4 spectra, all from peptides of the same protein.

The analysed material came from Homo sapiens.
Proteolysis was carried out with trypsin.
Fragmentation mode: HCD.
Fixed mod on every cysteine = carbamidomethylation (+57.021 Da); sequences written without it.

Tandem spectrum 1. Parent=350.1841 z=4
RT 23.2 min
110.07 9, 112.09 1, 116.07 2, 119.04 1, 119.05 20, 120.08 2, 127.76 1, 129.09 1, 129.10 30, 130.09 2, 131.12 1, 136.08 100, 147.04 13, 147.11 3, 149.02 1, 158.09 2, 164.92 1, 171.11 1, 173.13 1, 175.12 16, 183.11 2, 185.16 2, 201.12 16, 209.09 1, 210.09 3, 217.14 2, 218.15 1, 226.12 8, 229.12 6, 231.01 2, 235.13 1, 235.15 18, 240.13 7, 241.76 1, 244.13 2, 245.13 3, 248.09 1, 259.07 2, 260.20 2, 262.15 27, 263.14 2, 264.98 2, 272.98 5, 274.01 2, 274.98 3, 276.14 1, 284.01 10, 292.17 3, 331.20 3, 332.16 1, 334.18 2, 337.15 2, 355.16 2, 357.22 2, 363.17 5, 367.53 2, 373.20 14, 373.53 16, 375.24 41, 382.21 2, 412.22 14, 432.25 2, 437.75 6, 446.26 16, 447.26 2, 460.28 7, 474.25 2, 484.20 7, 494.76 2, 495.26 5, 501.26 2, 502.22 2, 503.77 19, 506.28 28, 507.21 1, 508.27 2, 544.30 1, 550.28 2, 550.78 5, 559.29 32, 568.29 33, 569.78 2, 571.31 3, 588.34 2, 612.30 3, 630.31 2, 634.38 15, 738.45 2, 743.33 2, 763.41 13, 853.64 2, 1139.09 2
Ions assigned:
112.09  imm(R-NH3)
136.08  imm(Y)
158.09  y1-NH3+
173.13  internal-LS-CO
175.12  y1+
183.11  internal-LS-H2O
201.12  internal-LS
229.12  internal-VE
235.15  a2+
244.13  internal-DK
245.13  b2-H2O+
262.15  y2+
263.14  b2+
357.22  y3-H2O+
375.24  y3+
382.21  y6++
412.22  y10+++
437.75  y7-NH3++
446.26  y7++
494.76  y8-H2O++
495.26  y8-NH3++
501.26  internal-DKEK
502.22  internal-EDKE
503.77  y8++
506.28  y4+
507.21  b4+
559.29  y9-H2O++
568.29  y9++
612.30  b10++
634.38  y5+
763.41  y6+
Sequence: YVEDKEKMLSR (very strong, 99%)

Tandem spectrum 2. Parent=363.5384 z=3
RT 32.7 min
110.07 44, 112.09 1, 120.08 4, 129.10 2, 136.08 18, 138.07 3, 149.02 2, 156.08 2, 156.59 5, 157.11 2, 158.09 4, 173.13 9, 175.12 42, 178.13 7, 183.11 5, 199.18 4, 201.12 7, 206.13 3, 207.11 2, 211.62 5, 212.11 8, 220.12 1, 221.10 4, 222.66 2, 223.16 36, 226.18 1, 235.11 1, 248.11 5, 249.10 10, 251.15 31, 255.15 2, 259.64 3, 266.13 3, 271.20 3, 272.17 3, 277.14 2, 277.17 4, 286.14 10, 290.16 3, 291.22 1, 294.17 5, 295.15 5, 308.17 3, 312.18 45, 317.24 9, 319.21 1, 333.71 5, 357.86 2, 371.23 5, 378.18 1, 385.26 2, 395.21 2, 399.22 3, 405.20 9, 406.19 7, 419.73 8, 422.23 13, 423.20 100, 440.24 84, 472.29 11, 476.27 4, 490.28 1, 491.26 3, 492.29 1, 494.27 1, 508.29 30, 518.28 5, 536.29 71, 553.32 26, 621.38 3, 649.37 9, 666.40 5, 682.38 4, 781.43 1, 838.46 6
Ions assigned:
110.07  imm(H)
112.09  imm(R-NH3)
156.59  y2++
157.11  y1-H2O+
158.09  y1-NH3+
175.12  y1+
212.11  y3-NH3++
223.16  a2+
251.15  b2+
266.13  internal-QH
277.17  y4++
286.14  internal-IGD
290.16  b3-H2O+
294.17  y2-H2O+
295.15  y2-NH3+
308.17  b3+
312.18  y2+
333.71  y5++
357.86  p-NH3+++
395.21  a4+
399.22  internal-IGDL
419.73  y7++
422.23  y3-H2O+
423.20  b4+
440.24  y3+
476.27  y8++
492.29  internal-LLQH
508.29  a5+
518.28  b5-H2O+
536.29  b5+
553.32  y4+
621.38  a6+
649.37  b6+
666.40  y5+
781.43  y6+
838.46  y7+
Sequence: HIGDLLQHR (very strong, 99%)

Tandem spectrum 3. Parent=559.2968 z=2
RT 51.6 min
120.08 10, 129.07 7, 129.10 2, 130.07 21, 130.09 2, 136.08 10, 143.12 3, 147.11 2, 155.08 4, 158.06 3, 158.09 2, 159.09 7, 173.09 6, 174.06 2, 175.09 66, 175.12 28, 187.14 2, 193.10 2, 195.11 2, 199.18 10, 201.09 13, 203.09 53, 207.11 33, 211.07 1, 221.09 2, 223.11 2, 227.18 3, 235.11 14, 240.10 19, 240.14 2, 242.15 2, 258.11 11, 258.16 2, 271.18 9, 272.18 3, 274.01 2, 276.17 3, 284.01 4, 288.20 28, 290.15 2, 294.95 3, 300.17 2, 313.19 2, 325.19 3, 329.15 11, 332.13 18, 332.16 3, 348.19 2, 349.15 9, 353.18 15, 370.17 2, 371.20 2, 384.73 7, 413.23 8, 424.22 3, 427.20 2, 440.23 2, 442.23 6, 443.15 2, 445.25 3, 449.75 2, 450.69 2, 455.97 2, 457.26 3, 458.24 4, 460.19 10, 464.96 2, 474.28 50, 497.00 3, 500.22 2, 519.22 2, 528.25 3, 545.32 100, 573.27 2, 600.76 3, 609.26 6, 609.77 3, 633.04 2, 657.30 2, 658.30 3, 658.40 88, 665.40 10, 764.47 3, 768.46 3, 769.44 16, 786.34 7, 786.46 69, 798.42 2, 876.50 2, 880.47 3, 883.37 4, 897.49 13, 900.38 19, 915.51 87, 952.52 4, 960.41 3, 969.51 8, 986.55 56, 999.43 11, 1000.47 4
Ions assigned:
158.09  y1-NH3+
159.09  imm(W)
173.09  internal-AE-CO
175.09  a2+
175.12  y1+
201.09  internal-AE
203.09  b2+
240.10  internal-EQ-H2O
242.15  internal-QL
258.11  internal-EQ
271.18  y2-NH3+
272.18  internal-WL-CO
288.20  y2+
300.17  internal-WL
313.19  internal-QLA
329.15  internal-AEQ
332.13  b3+
442.23  internal-AEQL
457.26  y3-NH3+
460.19  b4+
474.28  y3+
545.32  y4+
573.27  b5+
658.40  y5+
769.44  y6-NH3+
786.46  y6+
897.49  y7-H2O+
915.51  y7+
969.51  y8-NH3+
986.55  y8+
Sequence: MAEQLAWLR (very strong, 99%)

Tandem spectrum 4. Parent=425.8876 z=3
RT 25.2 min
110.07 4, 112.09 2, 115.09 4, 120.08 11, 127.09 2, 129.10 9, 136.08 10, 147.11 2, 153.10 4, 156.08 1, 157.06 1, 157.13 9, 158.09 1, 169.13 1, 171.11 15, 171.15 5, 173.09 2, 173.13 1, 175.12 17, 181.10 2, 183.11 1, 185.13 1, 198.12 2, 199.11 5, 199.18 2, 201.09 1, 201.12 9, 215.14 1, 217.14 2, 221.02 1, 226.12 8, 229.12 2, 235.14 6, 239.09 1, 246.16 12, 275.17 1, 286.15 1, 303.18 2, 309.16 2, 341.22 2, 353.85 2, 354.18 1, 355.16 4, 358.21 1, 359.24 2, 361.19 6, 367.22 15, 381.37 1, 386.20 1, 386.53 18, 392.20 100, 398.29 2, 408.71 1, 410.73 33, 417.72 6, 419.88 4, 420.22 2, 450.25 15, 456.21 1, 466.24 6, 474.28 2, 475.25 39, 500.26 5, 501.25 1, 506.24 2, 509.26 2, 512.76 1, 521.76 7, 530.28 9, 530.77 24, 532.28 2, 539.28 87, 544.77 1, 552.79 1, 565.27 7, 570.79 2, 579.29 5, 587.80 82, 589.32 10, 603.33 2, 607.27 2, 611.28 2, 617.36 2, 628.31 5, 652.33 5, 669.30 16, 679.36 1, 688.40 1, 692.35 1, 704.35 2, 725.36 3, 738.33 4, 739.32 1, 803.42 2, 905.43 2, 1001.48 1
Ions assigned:
112.09  imm(R-NH3)
120.08  imm(F)
158.09  y1-NH3+
171.11  a2+
175.12  y1+
181.10  b2-H2O+
198.12  internal-PQ-CO
199.11  b2+
201.12  internal-EV-CO
226.12  internal-PQ
229.12  internal-EV
286.15  y2-NH3+
303.18  y2+
309.16  b3-H2O+
355.16  internal-PQE
361.19  y5++
392.20  y9+++
410.73  y6++
419.88  p-H2O+++
450.25  y3+
456.21  b4+
466.24  y7-H2O++
475.25  y7++
530.28  y8-H2O++
530.77  y8-NH3++
539.28  y8++
565.27  y4+
579.29  y9-NH3++
587.80  y9++
704.35  y5-NH3+
725.36  internal-PQEVRD
803.42  y6-NH3+
Sequence: TPQEVRDFQR (very strong, 99%)

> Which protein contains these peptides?
Transcription factor IIIB 50 kDa subunit (BRF2, Q9HAW0).

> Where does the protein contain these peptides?
YVEDKEKMLSR (193-203), MAEQLAWLR (276-284), HIGDLLQHR (296-304), TPQEVRDFQR (395-404).

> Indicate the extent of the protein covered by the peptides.
Residues covered: 39; residues in the protein: 419; coverage: 9%.